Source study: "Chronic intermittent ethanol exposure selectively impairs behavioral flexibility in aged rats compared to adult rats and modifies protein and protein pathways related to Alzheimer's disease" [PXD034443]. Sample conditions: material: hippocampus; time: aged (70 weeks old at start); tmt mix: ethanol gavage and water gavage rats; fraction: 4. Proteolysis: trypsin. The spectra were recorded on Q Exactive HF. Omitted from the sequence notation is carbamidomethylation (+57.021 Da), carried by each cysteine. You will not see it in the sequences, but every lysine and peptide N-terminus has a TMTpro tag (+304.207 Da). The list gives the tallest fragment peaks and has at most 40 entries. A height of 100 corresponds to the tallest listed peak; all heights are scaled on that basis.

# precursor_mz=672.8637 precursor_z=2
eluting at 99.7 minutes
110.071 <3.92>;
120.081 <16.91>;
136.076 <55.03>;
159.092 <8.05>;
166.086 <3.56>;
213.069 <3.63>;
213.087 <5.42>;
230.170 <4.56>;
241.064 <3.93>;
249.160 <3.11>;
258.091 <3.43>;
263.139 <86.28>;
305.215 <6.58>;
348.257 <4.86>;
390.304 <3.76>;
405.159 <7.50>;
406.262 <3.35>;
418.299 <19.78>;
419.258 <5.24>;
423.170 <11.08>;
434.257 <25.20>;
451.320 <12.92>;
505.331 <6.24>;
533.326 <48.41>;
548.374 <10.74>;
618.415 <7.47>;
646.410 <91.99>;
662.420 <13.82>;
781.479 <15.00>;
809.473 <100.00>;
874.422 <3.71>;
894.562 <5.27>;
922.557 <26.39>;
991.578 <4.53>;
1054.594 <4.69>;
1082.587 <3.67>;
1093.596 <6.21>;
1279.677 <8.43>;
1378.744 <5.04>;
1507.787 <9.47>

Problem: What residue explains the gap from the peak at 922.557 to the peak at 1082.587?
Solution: The gap comes to 160.030. The residue that fits is cysteine (C) with carbamidomethylation, residue mass 160.031.

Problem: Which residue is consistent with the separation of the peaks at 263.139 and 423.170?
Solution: The gap is 160.031, which matches cysteine (C) with carbamidomethylation, residue mass 160.031.

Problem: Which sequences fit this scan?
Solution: EVIYICPF, 99%

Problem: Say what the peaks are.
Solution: y1 166.086, y2 263.139, y3 423.170, b1 434.257, b2 533.326, b3 646.410, b4 809.473, b5 922.557, b6 1082.587, y3-H2O 405.159, a1 406.262, a2 505.331, a3 618.415, a4 781.479, a5 894.562, a6 1054.594, internal CP 258.091, imm(F) 120.081, imm(Y) 136.076, cleaved tag 305.215

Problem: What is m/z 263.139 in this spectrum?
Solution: Identity of m/z 263.139: y2 - the last 2 residues (PF), charge 1+.